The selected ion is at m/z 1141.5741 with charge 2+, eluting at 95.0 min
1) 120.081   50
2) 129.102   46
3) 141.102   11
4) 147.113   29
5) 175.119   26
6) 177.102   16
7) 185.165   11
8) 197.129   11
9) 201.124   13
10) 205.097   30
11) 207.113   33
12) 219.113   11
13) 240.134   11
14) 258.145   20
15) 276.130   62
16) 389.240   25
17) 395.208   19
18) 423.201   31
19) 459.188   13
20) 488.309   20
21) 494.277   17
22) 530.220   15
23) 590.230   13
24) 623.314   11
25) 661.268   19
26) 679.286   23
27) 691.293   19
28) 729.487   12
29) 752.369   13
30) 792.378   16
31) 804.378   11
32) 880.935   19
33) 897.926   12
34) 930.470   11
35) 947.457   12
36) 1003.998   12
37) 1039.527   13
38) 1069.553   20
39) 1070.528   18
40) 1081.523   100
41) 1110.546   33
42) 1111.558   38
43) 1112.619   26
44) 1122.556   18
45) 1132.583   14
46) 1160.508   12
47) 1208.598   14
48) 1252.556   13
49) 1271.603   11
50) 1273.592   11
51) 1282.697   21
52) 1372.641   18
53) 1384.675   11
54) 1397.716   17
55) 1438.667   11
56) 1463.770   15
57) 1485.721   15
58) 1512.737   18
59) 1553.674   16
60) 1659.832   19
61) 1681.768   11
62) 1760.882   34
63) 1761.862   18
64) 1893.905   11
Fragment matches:
| m/z | ion |
|---|---|
| 147.113 | y1 +K |
| 389.240 | y3 +IQ[Deamidated] |
| 488.309 | y4 +V |
| 729.487 | y6 +KI |
| 1282.697 | y11 |
| 1397.716 | y12 +D |
| 1512.737 | y13 +D |
| 1659.832 | y14 +F |
| 1760.882 | y15 +T |
| 880.935 | y15²⁺ |
| 930.470 | y16²⁺ +V |
| 1039.527 | y18²⁺ +AF |
| 205.097 | b2 +GF |
| 276.130 | b3 +A |
| 423.201 | b4 +F |
| 623.314 | b6 +VT |
| 1553.674 | b14 |
| 1681.768 | b15 +K |
| 897.926 | b16²⁺ +I |
| 1893.905 | b17 +V |
| 947.457 | b17²⁺ |
| 1003.998 | b18²⁺ +I |
| 129.102 | y1-H2O |
| 258.145 | y2-H2O |
| 752.369 | b7-H2O |
| 661.268 | b12-H2O²⁺ |
| 177.102 | a2 |
| 395.208 | a4 |
| 1132.583 | p-H2O²⁺ |
| 201.124 | internal-VT |
| 219.113 | internal-FA |
| 120.081 | immonium F |
Best match: GFAFVTFDDHDSVDKIVIQ[Deamidated]K 98%
Modifications: deamidation on Q19 | Elemental formula: C105H156N24O33 | Mass error: +3.1 ppm | Bond coverage: 14 of 19 | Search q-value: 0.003 | Residues the ladder does not order: G1-F2, H10-D14

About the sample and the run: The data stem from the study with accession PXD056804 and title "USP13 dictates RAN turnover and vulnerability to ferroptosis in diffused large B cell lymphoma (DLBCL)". Sample source (organism): Homo sapiens. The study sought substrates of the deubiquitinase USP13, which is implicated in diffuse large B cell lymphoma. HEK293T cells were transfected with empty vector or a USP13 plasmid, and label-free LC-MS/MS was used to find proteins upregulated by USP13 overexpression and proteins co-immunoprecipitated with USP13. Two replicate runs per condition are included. Sample conditions: strain: HEK293T; material: cells; genotype: USP13 overexpression; medium: DMEM with 10% fetal bovine serum; time: 48 h after transfection. Cleavage enzyme: trypsin. The instrument was Q Exactive, and the fragmentation method was HCD.